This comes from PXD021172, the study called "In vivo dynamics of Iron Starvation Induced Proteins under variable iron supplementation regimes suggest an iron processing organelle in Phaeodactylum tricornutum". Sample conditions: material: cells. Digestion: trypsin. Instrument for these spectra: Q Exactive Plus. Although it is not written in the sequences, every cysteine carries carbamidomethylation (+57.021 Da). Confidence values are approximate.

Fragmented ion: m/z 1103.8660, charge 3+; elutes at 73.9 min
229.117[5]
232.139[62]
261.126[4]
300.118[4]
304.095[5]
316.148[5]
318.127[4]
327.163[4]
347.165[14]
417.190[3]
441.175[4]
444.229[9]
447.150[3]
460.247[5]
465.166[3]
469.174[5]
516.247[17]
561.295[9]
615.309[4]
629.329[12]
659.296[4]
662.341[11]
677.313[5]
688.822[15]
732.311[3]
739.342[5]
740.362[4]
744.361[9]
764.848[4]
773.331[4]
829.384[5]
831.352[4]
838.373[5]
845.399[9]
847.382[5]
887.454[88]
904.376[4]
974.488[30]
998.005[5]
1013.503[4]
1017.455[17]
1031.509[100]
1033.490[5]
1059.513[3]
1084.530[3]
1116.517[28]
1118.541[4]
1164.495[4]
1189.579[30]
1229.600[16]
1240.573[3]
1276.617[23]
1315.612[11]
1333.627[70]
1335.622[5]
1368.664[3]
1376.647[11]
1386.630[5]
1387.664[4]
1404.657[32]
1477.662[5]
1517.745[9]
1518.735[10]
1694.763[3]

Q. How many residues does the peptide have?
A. It contains 33 residues.

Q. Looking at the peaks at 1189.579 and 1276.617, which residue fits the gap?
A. For a gap of 87.038, the match is serine (S), with residue mass 87.032.

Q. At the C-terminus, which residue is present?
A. R = arginine.

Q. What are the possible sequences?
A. VIMGDIDTGDVLM(ox)TSEVLAGSSAGSPQTTLDGR 0.99

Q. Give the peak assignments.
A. 229.117: internal DI, 232.139: y2, 261.126: internal LM(ox), 300.118: internal TSE-H2O, 304.095: internal MGD, 316.148: internal SEV, 318.127: internal TSE, 327.163: internal PQT, 347.165: y3, 444.229: y8 2+, 460.247: y4, 465.166: internal M(ox)TSE, 516.247: b5, 561.295: y5, 629.329: b6, 662.341: y6, 744.361: b7, 845.399: b8, 887.454: y8, 974.488: y9, 1013.503: y10-H2O, 1017.455: b10, 1031.509: y10, 1084.530: y11-H2O, 1116.517: b11, 1189.579: y12, 1229.600: b12, 1276.617: y13, 1315.612: y14-H2O, 1333.627: y14, 1376.647: b13, 1386.630: y15-H2O, 1404.657: y15, 1477.662: b14, 1517.745: y16

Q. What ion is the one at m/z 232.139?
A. m/z 232.139: y2, the last 2 residues (GR), charge 1+.